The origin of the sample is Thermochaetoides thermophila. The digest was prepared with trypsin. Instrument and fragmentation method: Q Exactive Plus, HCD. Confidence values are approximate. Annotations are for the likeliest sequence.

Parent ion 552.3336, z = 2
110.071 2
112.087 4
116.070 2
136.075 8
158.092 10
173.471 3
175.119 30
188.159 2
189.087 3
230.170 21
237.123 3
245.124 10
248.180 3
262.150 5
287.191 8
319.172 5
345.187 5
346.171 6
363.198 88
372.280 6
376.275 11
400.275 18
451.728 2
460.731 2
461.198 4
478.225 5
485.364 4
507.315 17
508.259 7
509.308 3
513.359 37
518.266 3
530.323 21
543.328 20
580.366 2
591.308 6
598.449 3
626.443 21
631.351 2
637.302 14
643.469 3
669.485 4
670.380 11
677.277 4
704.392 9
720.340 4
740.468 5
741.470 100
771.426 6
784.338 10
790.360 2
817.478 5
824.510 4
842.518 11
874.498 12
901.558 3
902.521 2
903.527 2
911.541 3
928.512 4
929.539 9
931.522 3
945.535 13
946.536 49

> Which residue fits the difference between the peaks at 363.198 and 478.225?
The residue mass of aspartate (D) is 115.027, which matches the gap of 115.027.

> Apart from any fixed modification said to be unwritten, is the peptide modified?
Yes. Mods: a TMT 6/10/11-plex tag on the N-terminus.

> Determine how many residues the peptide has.
It has 8 residues.

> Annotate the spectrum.
175.119  y1 +R
262.150  y2 +S
363.198  y3 +T
478.225  y4 +D
591.308  y5 +I
704.392  y6 +L
817.478  y7 +L
287.191  b1 +[+229.1629]-G
400.275  b2 +L
513.359  b3 +L
626.443  b4 +I
741.470  b5 +D
842.518  b6 +T
158.092  y1-NH3
245.124  y2-NH3
345.187  y3-H2O
346.171  y3-NH3
461.198  y4-NH3
824.510  b6-H2O
911.541  b7-H2O
372.280  a2
485.364  a3
598.449  a4
543.328  p-H2O 2+
189.087  int TS
112.087  immonium R-NH3
230.170  intact tag

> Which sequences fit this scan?
[+229.1629]-GLLIDTSR, very strong, 99%